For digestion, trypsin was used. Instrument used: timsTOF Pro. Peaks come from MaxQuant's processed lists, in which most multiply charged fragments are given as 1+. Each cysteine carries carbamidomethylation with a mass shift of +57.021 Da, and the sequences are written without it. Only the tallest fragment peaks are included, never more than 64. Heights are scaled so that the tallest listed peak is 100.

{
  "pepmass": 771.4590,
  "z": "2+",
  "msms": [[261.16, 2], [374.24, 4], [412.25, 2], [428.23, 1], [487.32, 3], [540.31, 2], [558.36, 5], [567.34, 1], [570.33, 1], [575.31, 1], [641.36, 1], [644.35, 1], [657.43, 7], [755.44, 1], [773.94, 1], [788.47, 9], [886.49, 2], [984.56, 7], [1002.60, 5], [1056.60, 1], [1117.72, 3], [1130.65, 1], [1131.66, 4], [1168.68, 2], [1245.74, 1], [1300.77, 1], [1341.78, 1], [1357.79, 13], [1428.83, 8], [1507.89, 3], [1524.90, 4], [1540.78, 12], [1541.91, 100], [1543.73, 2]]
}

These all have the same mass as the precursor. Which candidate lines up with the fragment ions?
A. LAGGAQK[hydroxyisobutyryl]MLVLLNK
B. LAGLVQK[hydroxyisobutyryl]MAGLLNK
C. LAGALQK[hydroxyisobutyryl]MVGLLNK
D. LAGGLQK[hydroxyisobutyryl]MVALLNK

LAGGLQK[hydroxyisobutyryl]MVALLNK, labeled D.

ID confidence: 90%
Fragment ions:
y2	261.16
y3	374.24
b5	412.25
y4	487.32
b6	540.31
y5	558.36
y6	657.43
y7	788.47
b9	984.56
y8	1002.60
y9	1130.65
b11	1168.68
y11	1300.77
y12	1357.79
y13	1428.83
precursor	1541.91